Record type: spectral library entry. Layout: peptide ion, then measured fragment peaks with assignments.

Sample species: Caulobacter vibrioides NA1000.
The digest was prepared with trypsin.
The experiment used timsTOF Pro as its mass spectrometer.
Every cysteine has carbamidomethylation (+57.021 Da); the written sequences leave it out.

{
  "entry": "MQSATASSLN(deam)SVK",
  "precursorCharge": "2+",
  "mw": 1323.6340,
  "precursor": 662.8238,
  "masses": [260.106, 264.093, 323.162, 353.145, 400.162, 408.184, 418.174, 448.241, 452.725, 457.718, 490.783, 515.265, 523.787, 533.775, 550.257, 555.294, 561.326, 570.831, 588.296, 588.798, 598.271, 636.307, 636.790, 642.786, 645.768, 653.815, 656.305, 664.815, 664.836, 728.298, 735.392, 736.376, 806.424, 807.412, 820.368, 907.469, 978.511, 1065.548, 1066.543, 1324.648],
  "heights": [48, 11, 12, 21, 19, 11, 23, 43, 14, 14, 12, 12, 12, 14, 13, 14, 14, 16, 18, 23, 12, 16, 11, 15, 12, 52, 12, 11, 14, 19, 73, 12, 33, 15, 12, 35, 56, 82, 100, 75],
  "ann": ["b2", "", "", "", "b4-18", "", "b4", "y4", "", "", "", "", "", "", "", "", "y5", "", "y12-18^2", "y12-17^2", "", "", "", "", "", "precursor-18^2", "", "", "", "", "y7", "", "y8", "", "", "y9", "y10", "y11", "y11 13C", "precursor"]
}
Est. probability: 0.90

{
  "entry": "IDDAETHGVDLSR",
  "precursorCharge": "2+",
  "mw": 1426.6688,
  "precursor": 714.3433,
  "masses": [383.228, 442.740, 490.264, 525.765, 543.276, 544.226, 559.267, 572.227, 591.280, 591.787, 614.722, 620.286, 627.262, 645.276, 646.269, 646.346, 646.364, 647.349, 648.759, 657.801, 658.771, 684.326, 736.322, 752.171, 759.853, 760.332, 764.325, 783.407, 884.443, 884.467, 884.491, 910.363, 1013.509, 1053.448, 1199.562, 1409.667, 1427.677],
  "heights": [1, 1, 3, 1, 4, 3, 1, 1, 2, 2, 1, 1, 1, 2, 1, 5, 3, 5, 1, 3, 1, 2, 1, 1, 2, 1, 2, 5, 4, 2, 1, 2, 5, 2, 16, 5, 100],
  "ann": ["", "y8^2", "y4", "", "", "b5", "", "", "y11-18^2", "y11-18^2 13C", "", "", "b6-18", "b6", "", "y6", "", "", "", "y12^2", "", "", "", "", "", "", "b7-18", "y7", "", "y8", "", "", "y9", "b10", "y11", "", "precursor"]
}
Est. probability: 0.99